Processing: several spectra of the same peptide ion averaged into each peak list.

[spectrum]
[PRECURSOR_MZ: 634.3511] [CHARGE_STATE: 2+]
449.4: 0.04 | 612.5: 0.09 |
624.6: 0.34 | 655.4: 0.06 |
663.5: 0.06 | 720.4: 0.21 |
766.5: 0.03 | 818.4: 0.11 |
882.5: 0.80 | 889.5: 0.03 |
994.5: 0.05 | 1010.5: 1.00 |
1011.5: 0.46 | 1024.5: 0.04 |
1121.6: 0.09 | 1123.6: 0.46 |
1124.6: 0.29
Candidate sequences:
1) [+144.1021]-IQYGTLC[+57.0215]IR 90%
Modifications: an iTRAQ 4-plex tag on the N-terminus and carbamidomethylation on C7
Monoisotopic mass: 1266.6876 Da
Matched intensity: 54%
Order not shown by the fragments: Y3-R9
Peak assignments: y7 = 882.5 | y8 = 1010.5 | y8 13C = 1011.5

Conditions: Sample from Arabidopsis thaliana. Fragmentation = CID. Fragment m/z values are accurate only to about 0.5.